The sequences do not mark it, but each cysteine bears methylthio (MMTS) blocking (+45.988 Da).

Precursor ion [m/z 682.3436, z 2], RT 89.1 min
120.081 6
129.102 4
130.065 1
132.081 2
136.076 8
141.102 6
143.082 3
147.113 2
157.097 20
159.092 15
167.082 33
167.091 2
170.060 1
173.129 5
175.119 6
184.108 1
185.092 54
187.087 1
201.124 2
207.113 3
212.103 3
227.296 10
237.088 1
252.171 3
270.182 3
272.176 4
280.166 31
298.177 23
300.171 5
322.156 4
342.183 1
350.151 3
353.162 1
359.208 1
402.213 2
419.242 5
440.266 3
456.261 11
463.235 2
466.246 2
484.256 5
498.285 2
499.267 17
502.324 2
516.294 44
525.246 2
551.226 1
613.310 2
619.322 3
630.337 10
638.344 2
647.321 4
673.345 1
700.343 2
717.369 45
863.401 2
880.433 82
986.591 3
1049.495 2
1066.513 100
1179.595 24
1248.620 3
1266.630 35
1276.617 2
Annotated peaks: 120.081 Imm-F, 136.076 Imm-Y, 157.097 a2, 159.092 Imm-W, 167.082 b2-H2O, 173.129 internal SI-CO, 175.119 y1, 184.108 internal NP-CO, 185.092 b2, 201.124 internal SI, 212.103 internal NP, 270.182 a3, 272.176 internal IW-CO, 280.166 b3-H2O, 298.177 b3, 300.171 internal IW, 322.156 internal WY-CO, 342.183 internal PPF, 350.151 internal WY, 402.213 y3-NH3, 419.242 y3, 456.261 a4, 463.235 internal IWY, 466.246 b4-H2O, 484.256 b4, 498.285 y4-H2O, 499.267 y4-NH3, 516.294 y4, 525.246 y8-NH3++, 551.226 internal WYSN, 613.310 y5-NH3, 619.322 a5, 630.337 y5, 647.321 b5, 673.345 prec-H2O++, 700.343 y6-NH3, 717.369 y6, 863.401 y7-NH3, 880.433 y7, 1049.495 y8-NH3, 1066.513 y8, 1179.595 y9, 1248.620 y10-H2O, 1266.630 y10
Peptide: PSIWYSNPPFR 0.99
Calculated monoisotopic mass: 1362.6721 Da | Explained intensity: 92% | Backbone bonds with an ion: 9 of 10 | Observed mass: 1362.673 Da | Specificity: one end was not made by the enzyme

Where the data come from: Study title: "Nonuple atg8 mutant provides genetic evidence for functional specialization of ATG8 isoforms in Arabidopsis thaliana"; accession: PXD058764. The specimen is from Arabidopsis thaliana. Sample details: strain: Col-0; material: seedlings, 7-day-old; extract: streptavidin pull-down of biotinylated proteins, on-bead trypsin digest. Digestion enzyme: trypsin. Fragment spectra were generated by HCD and measured on Orbitrap Exploris 480.